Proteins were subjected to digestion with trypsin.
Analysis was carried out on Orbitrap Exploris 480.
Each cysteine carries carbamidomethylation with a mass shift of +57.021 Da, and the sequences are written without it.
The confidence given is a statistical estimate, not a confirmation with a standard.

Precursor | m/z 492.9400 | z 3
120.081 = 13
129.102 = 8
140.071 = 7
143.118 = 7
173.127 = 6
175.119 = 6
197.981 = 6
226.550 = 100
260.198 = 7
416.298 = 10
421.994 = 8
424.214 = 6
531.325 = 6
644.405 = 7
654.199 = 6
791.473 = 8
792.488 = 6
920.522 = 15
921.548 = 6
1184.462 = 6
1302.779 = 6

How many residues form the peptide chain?
The peptide is 13 residues long.

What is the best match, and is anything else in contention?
{"AGLDSIEFLDKIR": 0.99}

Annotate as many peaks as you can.
imm. F at 120.081 | y1 at 175.119 | y3 at 416.298 | y4 at 531.325 | y5 at 644.405 | y6 at 791.473 | y7 at 920.522

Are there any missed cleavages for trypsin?
1 in total, after K11.

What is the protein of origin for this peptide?
Succinate dehydrogenase [ubiquinone] flavoprotein subunit, mitochondrial (FOMPIDRAFT_1024584, S8E591, Fomitopsis schrenkii), residues 479 to 491.